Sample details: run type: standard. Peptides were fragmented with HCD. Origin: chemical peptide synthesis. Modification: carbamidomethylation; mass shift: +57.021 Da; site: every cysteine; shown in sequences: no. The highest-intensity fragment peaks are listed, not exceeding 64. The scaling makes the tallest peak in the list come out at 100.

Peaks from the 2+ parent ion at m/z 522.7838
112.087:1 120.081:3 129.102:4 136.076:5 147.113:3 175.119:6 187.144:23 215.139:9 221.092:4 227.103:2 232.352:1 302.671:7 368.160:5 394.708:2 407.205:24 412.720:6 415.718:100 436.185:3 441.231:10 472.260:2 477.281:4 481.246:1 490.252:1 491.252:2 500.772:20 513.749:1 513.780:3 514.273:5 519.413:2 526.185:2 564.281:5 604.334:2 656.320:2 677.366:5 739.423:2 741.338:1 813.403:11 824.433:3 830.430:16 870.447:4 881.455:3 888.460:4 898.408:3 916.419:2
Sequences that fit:
  TIPELCRR - very likely
Mods: only the fixed ones
Molecular formula: C43H77N15O13S
Precursor error: -1.5 ppm
Explained intensity: 71%
Backbone bonds with an ion: 5 of 7
Neutral mass: 1043.553 Da
Order not fixed by the main ion series: P3-E4, C6-R7
Assignments: 175.119 -> y1+, 491.252 -> y3+, 604.334 -> y4+, 302.671 -> y4++, 830.430 -> y6+, 415.718 -> y6++, 472.260 -> y7++, 215.139 -> b2+, 441.231 -> b4+, 870.447 -> b7+, 813.403 -> y6-NH3+, 407.205 -> y6-NH3++, 187.144 -> a2+, 513.780 -> parent-H2O++, 514.273 -> parent-NH3++, 227.103 -> internal-PE, 656.320 -> internal-PELCR, 112.087 -> immonium R-NH3